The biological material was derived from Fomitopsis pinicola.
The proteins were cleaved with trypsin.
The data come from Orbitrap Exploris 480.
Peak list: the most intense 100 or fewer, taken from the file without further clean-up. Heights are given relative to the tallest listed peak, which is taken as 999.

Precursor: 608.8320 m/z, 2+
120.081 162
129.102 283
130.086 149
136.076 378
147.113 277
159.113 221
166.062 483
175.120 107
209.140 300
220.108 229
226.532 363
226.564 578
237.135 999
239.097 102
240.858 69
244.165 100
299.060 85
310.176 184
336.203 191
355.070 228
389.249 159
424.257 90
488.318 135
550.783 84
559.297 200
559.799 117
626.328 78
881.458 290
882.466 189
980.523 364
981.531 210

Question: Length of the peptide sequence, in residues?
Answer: A total of 10 residues.

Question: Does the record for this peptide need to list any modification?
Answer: The answer is no.

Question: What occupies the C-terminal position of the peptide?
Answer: Lysine, symbol K.

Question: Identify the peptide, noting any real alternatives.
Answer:
- VHVTLEDLYK (almost certain)

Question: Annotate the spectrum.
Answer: 147.113 y1, 310.176 y2, 881.458 y7, 980.523 y8, 559.297 y9++, 237.135 b2, 336.203 b3, 129.102 y1-H2O, 130.086 y1-NH3, 550.783 y9-NH3++, 209.140 a2, 136.076 imm(Y), 559.799 y9++ M+1, 882.466 y7 M+1, 981.531 y8 M+1

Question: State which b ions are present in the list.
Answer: b2 and b3.

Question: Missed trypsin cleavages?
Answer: There are none.